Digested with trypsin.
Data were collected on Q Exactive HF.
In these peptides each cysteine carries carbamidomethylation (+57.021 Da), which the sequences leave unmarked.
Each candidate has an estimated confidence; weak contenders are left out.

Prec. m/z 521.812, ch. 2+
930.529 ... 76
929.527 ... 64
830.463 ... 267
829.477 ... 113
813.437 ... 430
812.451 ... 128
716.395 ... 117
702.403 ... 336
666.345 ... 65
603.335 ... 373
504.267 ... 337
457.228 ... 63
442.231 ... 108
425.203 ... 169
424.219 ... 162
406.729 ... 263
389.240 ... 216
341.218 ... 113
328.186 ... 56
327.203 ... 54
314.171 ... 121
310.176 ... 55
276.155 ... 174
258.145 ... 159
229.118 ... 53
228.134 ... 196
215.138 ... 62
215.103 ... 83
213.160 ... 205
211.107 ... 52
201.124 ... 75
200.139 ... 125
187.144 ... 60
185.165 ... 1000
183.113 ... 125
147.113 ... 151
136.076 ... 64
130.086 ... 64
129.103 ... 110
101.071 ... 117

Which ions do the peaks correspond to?
147.113 [y1 +K], 276.155 [y2 +E], 389.240 [y3 +I], 504.267 [y4 +D], 603.335 [y5 +V], 702.403 [y6 +V], 830.463 [y7 +Q], 929.527 [y8 +V], 213.160 [b2 +LV], 341.218 [b3 +Q], 129.103 [y1-H2O], 130.086 [y1-NH3], 258.145 [y2-H2O], 812.451 [y7-H2O], 813.437 [y7-NH3], 406.729 [y7-H2O²⁺], 185.165 [a2], 200.139 [VQ-CO internal], 201.124 [DI-CO internal], 215.103 [VD internal], 228.134 [VQ internal], 229.118 [DI internal], 314.171 [VVD internal], 327.203 [VQV internal], 328.186 [VDI internal], 442.231 [QVVD internal], 457.228 [VDIE internal], 101.071 [imm Q], 930.529 [y8+i]

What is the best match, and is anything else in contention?
1. LVQVVDIEK (99%)